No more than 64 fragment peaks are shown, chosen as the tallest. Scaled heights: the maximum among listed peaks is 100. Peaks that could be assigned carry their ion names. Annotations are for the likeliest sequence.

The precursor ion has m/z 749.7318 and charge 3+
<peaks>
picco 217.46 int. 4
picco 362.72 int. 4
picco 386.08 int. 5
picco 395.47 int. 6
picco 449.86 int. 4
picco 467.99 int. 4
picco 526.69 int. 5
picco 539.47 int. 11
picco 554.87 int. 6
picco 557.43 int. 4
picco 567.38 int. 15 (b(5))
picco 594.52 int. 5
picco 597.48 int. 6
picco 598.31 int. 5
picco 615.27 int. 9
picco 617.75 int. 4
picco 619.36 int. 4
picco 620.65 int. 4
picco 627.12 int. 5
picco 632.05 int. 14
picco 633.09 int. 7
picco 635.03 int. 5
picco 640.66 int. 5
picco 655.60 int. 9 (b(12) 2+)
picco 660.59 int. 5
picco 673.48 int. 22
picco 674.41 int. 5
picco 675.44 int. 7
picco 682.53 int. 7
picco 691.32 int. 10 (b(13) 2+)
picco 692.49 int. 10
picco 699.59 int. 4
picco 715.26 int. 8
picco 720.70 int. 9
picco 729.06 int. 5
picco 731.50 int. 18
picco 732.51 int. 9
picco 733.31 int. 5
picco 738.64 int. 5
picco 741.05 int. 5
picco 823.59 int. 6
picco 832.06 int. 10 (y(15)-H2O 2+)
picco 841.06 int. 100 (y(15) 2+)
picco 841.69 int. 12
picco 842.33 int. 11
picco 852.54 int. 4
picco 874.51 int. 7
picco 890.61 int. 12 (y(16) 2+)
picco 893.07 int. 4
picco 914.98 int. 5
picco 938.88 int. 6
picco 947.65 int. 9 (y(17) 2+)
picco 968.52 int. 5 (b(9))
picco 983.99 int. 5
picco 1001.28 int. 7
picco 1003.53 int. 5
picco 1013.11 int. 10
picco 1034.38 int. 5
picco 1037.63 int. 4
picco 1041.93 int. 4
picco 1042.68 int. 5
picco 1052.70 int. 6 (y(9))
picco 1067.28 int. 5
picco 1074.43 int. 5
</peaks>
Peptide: [Gln->pyro-Glu]-QLENVSSNIVKNAEQHNLVK (confident)
Mods: cyclisation to pyroglutamate on the N-terminus | Formula: C96H159N29O33 | Theoretical neutral mass: 2246.1655 Da | Backbone bonds with an ion: 7 of 19 | Protein: Small ribosomal subunit protein uS10 (RPS20, P38701) | Position in protein: 33-52 | Taxon: Saccharomyces cerevisiae

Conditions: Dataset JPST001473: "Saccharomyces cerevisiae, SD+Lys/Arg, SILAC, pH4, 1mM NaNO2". Organism: Saccharomyces cerevisiae. Peptides were generated by digestion with trypsin. Mass spectrometer LTQ Orbitrap, fragmentation CID. Fragments were measured at unit resolution, so match them within 0.5 m/z.